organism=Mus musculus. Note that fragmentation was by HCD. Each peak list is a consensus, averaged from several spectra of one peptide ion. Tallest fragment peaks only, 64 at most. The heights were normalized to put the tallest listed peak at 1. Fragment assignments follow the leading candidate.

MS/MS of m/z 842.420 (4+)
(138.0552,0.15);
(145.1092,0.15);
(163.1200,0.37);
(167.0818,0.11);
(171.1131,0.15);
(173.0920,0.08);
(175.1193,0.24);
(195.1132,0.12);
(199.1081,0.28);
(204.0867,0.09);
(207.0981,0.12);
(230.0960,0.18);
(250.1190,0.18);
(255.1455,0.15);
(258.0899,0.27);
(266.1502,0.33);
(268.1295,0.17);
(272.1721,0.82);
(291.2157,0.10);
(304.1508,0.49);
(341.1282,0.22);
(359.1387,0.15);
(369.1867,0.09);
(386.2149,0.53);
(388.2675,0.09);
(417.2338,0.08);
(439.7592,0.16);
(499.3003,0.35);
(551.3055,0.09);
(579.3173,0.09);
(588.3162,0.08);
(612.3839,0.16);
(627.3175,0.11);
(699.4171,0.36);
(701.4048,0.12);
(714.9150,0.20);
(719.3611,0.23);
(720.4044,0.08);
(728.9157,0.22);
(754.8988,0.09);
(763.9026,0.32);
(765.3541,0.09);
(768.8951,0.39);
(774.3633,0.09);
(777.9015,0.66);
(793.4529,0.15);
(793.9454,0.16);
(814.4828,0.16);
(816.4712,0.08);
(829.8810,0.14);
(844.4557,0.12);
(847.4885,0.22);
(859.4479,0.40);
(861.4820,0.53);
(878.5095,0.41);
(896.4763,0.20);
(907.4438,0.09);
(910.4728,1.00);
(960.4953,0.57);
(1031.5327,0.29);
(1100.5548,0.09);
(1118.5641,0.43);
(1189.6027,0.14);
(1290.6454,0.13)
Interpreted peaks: y_1 +R = 175.1193, y_2 +P = 272.1721, y_3 +N = 386.2149, y_4 +L = 499.3003, y_5 +L = 612.3839, y_6 +S = 699.4171, y_7 +C(cam) = 859.4479, y_8 +T = 960.4953, y_9 +A = 1031.5327, y_10 +S = 1118.5641, y_11 +A = 1189.6027, y_12 +T = 1290.6454, y_14++ +PC(cam) = 774.3633, b_13++ = 777.9015, b_16++ +PPA = 910.4728, y_2-NH3 = 255.1455, y_3-NH3 = 369.1867, y_10-H2O = 1100.5548, b_7-H3PO4 = 878.5095, b_7-H3PO4++ = 439.7592, b_10-H2O++ = 627.3175, b_12-H2O++ = 719.3611, b_13-H3PO4++ = 728.9157, b_13-H2O++ = 768.8951, b_16-H3PO4++ = 861.4820, internal PT-CO = 171.1131, internal TA = 173.0920, internal PP = 195.1132, internal PT = 199.1081, internal PC(cam)-CO = 230.0960, internal PC(cam) = 258.0899, internal PAP = 266.1502, internal PC(cam)T-H2O = 341.1282, internal PC(cam)T = 359.1387, internal PPTPSV = 579.3173, tag ion = 145.1092
Proposed peptide: (itraq4)-SRPAPRS(ph)PPTPSVPPAPC(cam)TASATC(cam)SLLNPR (prob. 0.60); or (itraq4)-S(ph)RPAPRSPPTPSVPPAPC(cam)TASATC(cam)SLLNPR (prob. 0.30)
Positional isomers that this scan does not fully resolve.
Source protein: Polynucleotide 5'-hydroxyl-kinase NOL9 (Nol9, Q3TZX8)